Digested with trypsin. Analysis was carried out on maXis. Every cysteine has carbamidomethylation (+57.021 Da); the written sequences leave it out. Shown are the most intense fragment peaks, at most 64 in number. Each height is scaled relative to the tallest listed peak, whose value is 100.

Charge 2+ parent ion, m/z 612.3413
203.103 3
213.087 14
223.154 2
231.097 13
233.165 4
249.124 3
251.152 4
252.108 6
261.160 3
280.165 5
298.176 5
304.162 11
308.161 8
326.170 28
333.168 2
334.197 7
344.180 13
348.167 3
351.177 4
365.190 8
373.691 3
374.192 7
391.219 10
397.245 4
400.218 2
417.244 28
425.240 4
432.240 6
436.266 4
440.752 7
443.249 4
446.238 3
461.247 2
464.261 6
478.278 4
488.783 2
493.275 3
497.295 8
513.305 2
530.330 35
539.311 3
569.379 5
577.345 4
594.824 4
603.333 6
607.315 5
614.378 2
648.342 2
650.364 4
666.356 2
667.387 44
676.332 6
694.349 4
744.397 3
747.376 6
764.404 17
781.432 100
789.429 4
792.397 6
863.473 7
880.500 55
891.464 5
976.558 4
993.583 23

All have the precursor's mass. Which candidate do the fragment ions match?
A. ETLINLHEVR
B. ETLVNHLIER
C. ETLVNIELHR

Chosen: B (ETLVNHLIER). b and y ions that find a matching peak: 6 for A, 15 for B and 11 for C.

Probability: 99%
Assignments:
mz,ion
203.10,a2
213.09,b2-H2O
223.15,HL-CO internal
231.10,b2
251.15,HL internal
252.11,NH internal
304.16,y2
326.17,b3-H2O
334.20,y5++
344.18,b3
351.18,VNH internal
365.19,NHL internal
391.22,y6++
400.22,y3-NH3
417.24,y3
425.24,b4-H2O
432.24,y7-NH3++
440.75,y7++
443.25,b4
464.26,LVNH internal
478.28,NHLI internal
488.78,y8-NH3++
493.28,HLIE internal
497.30,y8++
513.31,y4-NH3
530.33,y4
539.31,y9-NH3++
603.33,prec-H2O++
650.36,y5-NH3
666.36,a6
667.39,y5
694.35,b6
764.40,y6-NH3
781.43,y6
789.43,b7-H2O
863.47,y7-NH3
880.50,y7
976.56,y8-NH3
993.58,y8